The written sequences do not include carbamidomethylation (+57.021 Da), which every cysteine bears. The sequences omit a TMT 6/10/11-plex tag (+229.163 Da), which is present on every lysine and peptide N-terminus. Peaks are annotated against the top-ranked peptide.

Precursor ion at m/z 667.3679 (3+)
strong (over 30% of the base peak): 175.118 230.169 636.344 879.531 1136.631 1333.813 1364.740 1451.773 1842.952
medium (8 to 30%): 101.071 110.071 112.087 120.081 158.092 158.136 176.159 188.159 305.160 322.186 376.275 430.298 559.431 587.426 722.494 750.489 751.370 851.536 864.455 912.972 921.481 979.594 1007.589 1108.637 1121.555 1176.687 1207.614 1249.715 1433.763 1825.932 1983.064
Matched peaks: 175.118 y1+ | 322.186 y2+ | 636.344 y5+ | 751.370 y6+ | 864.455 y7+ | 1121.555 y9+ | 587.426 b1+ | 750.489 b2+ | 879.531 b3+ | 1007.589 b4+ | 1136.631 b5+ | 1249.715 b6+ | 1364.740 b7+ | 1451.773 b8+ | 158.092 y1-NH3+ | 305.160 y2-NH3+ | 1433.763 b8-H2O+ | 559.431 a1+ | 722.494 a2+ | 851.536 a3+ | 979.594 a4+ | 1108.637 a5+ | 101.071 immonium Q | 112.087 immonium R-NH3 | 120.081 immonium F | 230.169 cleaved tag
Leading candidate: KYEQELDSVQFR
Reliability: 0.99
Modified residues: only the fixed ones; Calculated monoisotopic mass: 1999.0780 Da; Precursor mass error: +1.9 ppm; Share of listed intensity explained: 66%; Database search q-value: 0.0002; Species: Nematostella vectensis; Measured neutral mass: 1999.082 Da

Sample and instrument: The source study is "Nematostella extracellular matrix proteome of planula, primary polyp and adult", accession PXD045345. Sampled organism(s): Nematostella vectensis. Proteins were cut into peptides with trypsin. Instrument of acquisition: Q Exactive.